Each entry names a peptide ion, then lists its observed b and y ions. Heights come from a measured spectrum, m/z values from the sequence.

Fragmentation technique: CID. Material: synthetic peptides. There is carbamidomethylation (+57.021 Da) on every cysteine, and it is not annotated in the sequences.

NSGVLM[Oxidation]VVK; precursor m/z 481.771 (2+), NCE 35
BEGIN PEAKS
848.491=4.0 (y8+)
816.428=16.0 (b8+)
761.459=66.0 (y7+)
717.360=5.0 (b7+)
704.438=14.0 (y6+)
618.292=2.0 (b6+)
605.369=100.0 (y5+)
492.285=16.0 (y4+)
471.256=9.0 (b5+)
424.749=25.0 (y8++)
381.233=3.0 (y7++)
358.172=50.0 (b4+)
352.722=2.0 (y6++)
345.250=7.0 (y3+)
259.104=19.0 (b3+)
246.646=1.0 (y4++)
246.181=6.0 (y2+)
202.082=26.0 (b2+)
147.113=6.0 (y1+)
END PEAKS

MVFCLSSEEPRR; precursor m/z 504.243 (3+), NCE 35
BEGIN PEAKS
690.340=23.0 (y11++)
640.806=100.0 (y10++)
567.272=9.0 (y9++)
487.257=6.0 (y8++)
430.715=6.0 (y7++)
428.273=15.0 (y3+)
387.199=1.0 (y6++)
378.185=2.0 (b3+)
231.116=10.0 (b2+)
END PEAKS

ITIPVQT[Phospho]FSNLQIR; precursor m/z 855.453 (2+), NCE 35
BEGIN PEAKS
1535.787=1.0 (b13+)
1382.683=8.0 (y11+)
1294.644=2.0 (b11+)
1285.630=1.0 (y10+)
1058.503=4.0 (y8+)
877.489=5.0 (y7+)
833.417=2.0 (b7+)
798.911=2.0 (y13++)
748.387=11.0 (y12++)
730.421=11.0 (y6+)
691.845=100.0 (y11++)
652.403=1.0 (b6+)
643.389=20.0 (y5+)
529.346=2.0 (y4+)
416.262=4.0 (y3+)
288.203=1.0 (y2+)
END PEAKS

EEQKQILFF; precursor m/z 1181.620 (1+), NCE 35
BEGIN PEAKS
1016.541=100.0 (b8+)
923.535=8.0 (y7+)
869.473=45.0 (b7+)
795.476=8.0 (y6+)
756.389=32.0 (b6+)
667.381=1.0 (y5+)
643.305=10.0 (b5+)
515.246=4.0 (b4+)
387.151=2.0 (b3+)
END PEAKS

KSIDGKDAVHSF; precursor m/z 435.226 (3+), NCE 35
BEGIN PEAKS
675.310=54.7 (y6+)
629.362=5.7 (b6+)
588.288=100.0 (y11++)
569.796=41.5 (b11++)
560.283=30.2 (y5+)
544.772=17.0 (y10++)
526.280=41.5 (b10++)
501.267=5.7 (b5+)
489.246=15.1 (y4+)
488.230=11.3 (y9++)
457.751=3.8 (b9++)
444.245=66.0 (b4+)
430.717=5.7 (y8++)
408.217=15.1 (b8++)
402.206=7.6 (y7++)
390.177=18.9 (y3+)
372.698=9.4 (b7++)
338.158=9.4 (y6++)
329.218=7.6 (b3+)
315.184=3.8 (b6++)
253.118=54.7 (y2+)
166.086=24.5 (y1+)
END PEAKS

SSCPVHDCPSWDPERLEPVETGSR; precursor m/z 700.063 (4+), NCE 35
BEGIN PEAKS
1189.512=1.0 (b20++)
1127.424=3.0 (b10+)
1124.991=4.0 (b19++)
1065.481=2.0 (y18++)
1026.931=35.0 (b17++)
962.409=2.0 (b16++)
943.340=15.0 (b8+)
927.953=20.0 (y16++)
905.867=6.0 (b15++)
904.071=4.0 (y23+++)
879.426=8.0 (y15++)
875.044=100.0 (b23+++)
835.910=21.0 (y14++)
827.027=3.0 (b21+++)
821.717=93.0 (y21+++)
793.344=3.0 (b20+++)
789.366=3.0 (y20+++)
783.309=2.0 (b7+)
763.295=2.0 (b13++)
756.343=4.0 (y19+++)
750.330=3.0 (b19+++)
745.384=21.0 (y7+)
742.871=35.0 (y13++)
717.307=6.0 (b18+++)
714.769=17.0 (b12++)
685.357=68.0 (y12++)
672.314=8.0 (y17+++)
668.282=6.0 (b6+)
657.255=51.0 (b11++)
648.331=10.0 (y6+)
641.942=3.0 (b16+++)
636.831=7.0 (y11++)
618.971=28.0 (y16+++)
604.247=3.0 (b15+++)
586.620=4.0 (y15+++)
572.309=3.0 (y10++)
564.216=11.0 (b10++)
557.609=6.0 (y14+++)
549.263=13.0 (y5+)
531.223=2.0 (b5+)
520.700=2.0 (b9++)
495.583=1.0 (y13+++)
494.259=1.0 (y9++)
472.173=6.0 (b8++)
457.241=5.0 (y12+++)
437.717=1.0 (y8++)
420.220=6.0 (y4+)
381.875=2.0 (y10+++)
373.196=13.0 (y7++)
335.102=2.0 (b3+)
319.172=2.0 (y3+)
END PEAKS

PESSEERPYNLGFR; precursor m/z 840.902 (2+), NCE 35
BEGIN PEAKS
1506.686=7.0 (b13+)
1359.618=3.0 (b12+)
1302.596=3.0 (b11+)
1280.638=2.0 (y10+)
1189.512=4.0 (b10+)
1151.596=3.0 (y9+)
1075.469=2.0 (b9+)
1022.553=7.0 (y8+)
866.452=50.0 (y7+)
815.353=17.0 (b7+)
792.376=4.0 (y13++)
769.399=2.0 (y6+)
753.847=1.0 (b13++)
727.855=100.0 (y12++)
684.339=4.0 (y11++)
680.312=1.0 (b12++)
659.252=4.0 (b6+)
640.823=2.0 (y10++)
606.336=4.0 (y5+)
595.260=1.0 (b10++)
576.301=31.0 (y9++)
530.209=2.0 (b5+)
511.780=21.0 (y8++)
492.293=4.0 (y4+)
379.209=3.0 (y3+)
314.135=2.0 (b3+)
END PEAKS

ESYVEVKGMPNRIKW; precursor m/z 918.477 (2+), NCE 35
BEGIN PEAKS
1503.762=6.0 (b13+)
1390.678=3.0 (b12+)
1357.741=6.0 (y11+)
1234.577=2.0 (b11+)
1228.698=12.0 (y10+)
1129.630=24.0 (y9+)
1023.482=12.0 (b9+)
1001.535=51.0 (y8+)
944.513=7.0 (y7+)
892.441=8.0 (b8+)
853.956=17.0 (y14++)
835.420=5.0 (b7+)
816.432=100.0 (b14++)
813.473=34.0 (y6+)
810.440=7.0 (y13++)
752.385=7.0 (b13++)
728.908=6.0 (y12++)
716.420=1.0 (y5+)
707.325=6.0 (b6+)
695.843=2.0 (b12++)
679.374=4.0 (y11++)
614.853=2.0 (y10++)
608.256=5.0 (b5+)
565.319=2.0 (y9++)
560.771=2.0 (b10++)
479.214=3.0 (b4+)
380.145=2.0 (b3+)
333.192=2.0 (y2+)
END PEAKS

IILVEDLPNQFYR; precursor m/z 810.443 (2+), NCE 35
BEGIN PEAKS
1445.767=3.0 (b12+)
1393.711=5.0 (y11+)
1282.704=6.0 (b11+)
1280.627=10.0 (y10+)
1181.559=27.0 (y9+)
1135.636=5.0 (b10+)
1052.516=22.0 (y8+)
937.489=15.0 (y7+)
893.534=1.0 (b8+)
824.405=100.0 (y6+)
796.482=32.0 (b7+)
727.352=3.0 (y5+)
697.359=21.0 (y11++)
683.397=22.0 (b6+)
640.817=2.0 (y10++)
613.309=2.0 (y4+)
568.370=7.0 (b5+)
485.251=9.0 (y3+)
469.248=1.0 (y7++)
439.328=6.0 (b4+)
412.706=1.0 (y6++)
340.259=8.0 (b3+)
338.182=5.0 (y2+)
END PEAKS

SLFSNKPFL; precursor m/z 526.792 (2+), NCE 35
BEGIN PEAKS
921.483=14.0 (b8+)
852.461=100.0 (y7+)
774.414=2.0 (b7+)
705.393=50.0 (y6+)
677.362=9.0 (b6+)
618.361=21.0 (y5+)
549.267=4.0 (b5+)
504.318=29.0 (y4+)
483.276=6.0 (y8++)
461.245=10.0 (b8++)
435.224=11.0 (b4+)
426.734=81.0 (y7++)
376.223=13.0 (y3+)
353.200=1.0 (y6++)
348.192=15.0 (b3+)
279.170=2.0 (y2+)
201.123=27.0 (b2+)
END PEAKS

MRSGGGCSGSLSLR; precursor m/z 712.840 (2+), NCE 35
BEGIN PEAKS
1250.562=33.0 (b13+)
1137.478=100.0 (b12+)
1050.446=56.0 (b11+)
993.478=14.0 (y10+)
937.361=25.0 (b10+)
936.457=14.0 (y9+)
879.435=11.0 (y8+)
850.329=10.0 (b9+)
793.308=7.0 (b8+)
719.405=18.0 (y7+)
706.276=6.0 (b7+)
647.320=10.0 (y13++)
632.373=24.0 (y6+)
625.784=4.0 (b13++)
575.351=9.0 (y5+)
569.269=7.0 (y12++)
546.245=7.0 (b6+)
525.753=3.0 (y11++)
497.243=3.0 (y10++)
489.224=5.0 (b5+)
488.319=10.0 (y4+)
469.184=3.0 (b10++)
468.732=2.0 (y9++)
440.221=20.0 (y8++)
432.202=2.0 (b4+)
397.158=3.0 (b8++)
375.181=16.0 (b3+)
288.149=19.0 (b2+)
END PEAKS

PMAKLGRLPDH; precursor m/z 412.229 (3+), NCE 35
BEGIN PEAKS
807.447=11.0 (y7+)
694.363=9.0 (y6+)
598.338=4.0 (b6+)
569.313=44.0 (y10++)
541.317=22.0 (b5+)
540.305=100.0 (b10++)
503.793=99.0 (y9++)
481.241=9.0 (y4+)
468.275=14.0 (y8++)
434.265=5.0 (b8++)
428.233=3.0 (b4+)
404.227=6.0 (y7++)
377.723=7.0 (b7++)
368.156=7.0 (y3+)
347.685=7.0 (y6++)
300.138=6.0 (b3+)
299.673=4.0 (b6++)
271.104=2.0 (y2+)
229.101=15.0 (b2+)
156.077=35.0 (y1+)
END PEAKS